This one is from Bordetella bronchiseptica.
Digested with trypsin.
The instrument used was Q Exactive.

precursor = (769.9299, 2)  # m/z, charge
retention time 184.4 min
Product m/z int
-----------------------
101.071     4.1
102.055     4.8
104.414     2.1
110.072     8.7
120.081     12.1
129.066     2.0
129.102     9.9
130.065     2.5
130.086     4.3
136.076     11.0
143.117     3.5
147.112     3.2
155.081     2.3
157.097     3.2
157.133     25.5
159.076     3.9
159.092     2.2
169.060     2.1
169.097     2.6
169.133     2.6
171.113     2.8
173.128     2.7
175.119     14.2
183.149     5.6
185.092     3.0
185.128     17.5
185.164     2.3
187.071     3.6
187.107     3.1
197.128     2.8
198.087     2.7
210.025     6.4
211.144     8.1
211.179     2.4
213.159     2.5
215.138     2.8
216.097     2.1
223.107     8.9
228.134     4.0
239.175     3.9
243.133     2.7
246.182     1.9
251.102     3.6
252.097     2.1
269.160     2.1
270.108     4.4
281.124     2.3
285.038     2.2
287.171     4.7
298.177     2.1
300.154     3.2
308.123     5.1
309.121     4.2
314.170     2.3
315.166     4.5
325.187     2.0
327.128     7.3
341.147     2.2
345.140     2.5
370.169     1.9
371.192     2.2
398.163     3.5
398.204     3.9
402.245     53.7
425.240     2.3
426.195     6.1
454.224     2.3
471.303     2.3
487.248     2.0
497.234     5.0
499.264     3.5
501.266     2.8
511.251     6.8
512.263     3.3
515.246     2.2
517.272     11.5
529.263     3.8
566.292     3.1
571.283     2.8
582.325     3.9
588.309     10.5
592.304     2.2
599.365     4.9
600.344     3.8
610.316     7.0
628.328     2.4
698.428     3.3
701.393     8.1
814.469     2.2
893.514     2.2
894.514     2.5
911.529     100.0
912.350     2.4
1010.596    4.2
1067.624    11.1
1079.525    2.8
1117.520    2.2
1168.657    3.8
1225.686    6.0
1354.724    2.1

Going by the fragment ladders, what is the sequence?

The precursor has m/z 769.9299 and charge 2+, which gives a neutral mass of 1537.845 Da.

y ladder (C-terminus first), start = water + proton (19.018):
y1 175.119: +156.101 = R
y 402.245: +227.126 = a gap, perhaps A + R, or L/I + N, or Q + V
y 517.272: +115.027 = D
y 588.309: +71.037 = A
y 701.393: +113.084 = L/I
y 814.469: +113.076 = L/I
y 911.529: +97.060 = P
y 1010.596: +99.067 = V
y 1067.624: +57.028 = G
y 1168.657: +101.033 = T
y 1225.686: +57.029 = G
y 1354.724: +129.038 = E
From the last y ion to the intact peptide (MH+): 184.13 = a gap, perhaps A + L/I

Stepping through the b ions from the N-terminus, beginning from a proton (1.007):
b2 185.128: +184.121 = a gap, perhaps A + L/I
b3 314.170: +129.042 = E
b4 371.192: +57.022 = G
b6 529.263: +158.071 = a gap, perhaps A + S, or G + T
b7 628.328: +99.065 = V

The steps fix (184.121 Da)EGTGVPLLAD(227.126 Da)R, where a mass stands for residues that they leave open. I and L are not distinguished.

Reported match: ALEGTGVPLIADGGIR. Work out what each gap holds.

AL weighs 184.121, for the gap of 184.121.
GGI weighs 227.127, for the gap of 227.126.
Total: 1537.846 Da calculated, 1537.845 Da from the precursor.

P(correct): 99%
Ion assignments: 102.055: E immonium, 129.102: int GV-28, 143.117: int GI-28, 157.097: int GV, 157.133: a2, 159.076: int GT, 169.060: int EG-18, 169.133: int VP-28, 171.113: int GI, 175.119: y1, 183.149: int PL-28, 185.128: b2, 187.071: int EG, 197.128: int VP, 198.087: int GTG-18, 211.144: int PL, 215.138: int LE-28, 216.097: int GTG, 228.134: int GGI, 243.133: int LE, 300.154: int LEG, 314.170: b3, 315.166: int GTGV, 345.140: int EGTG, 371.192: b4, 402.245: y4, 454.224: b5-18, 499.264: y5-18, 501.266: a6, 511.251: b6-18, 517.272: y5, 529.263: b6, 571.283: y6-17, 588.309: y6, 610.316: b7-18, 628.328: b7, 701.393: y7, 814.469: y8, 893.514: y9-18, 894.514: y9-18 isotope, 911.529: y9, 1010.596: y10, 1067.624: y11, 1168.657: y12, 1225.686: y13, 1354.724: y14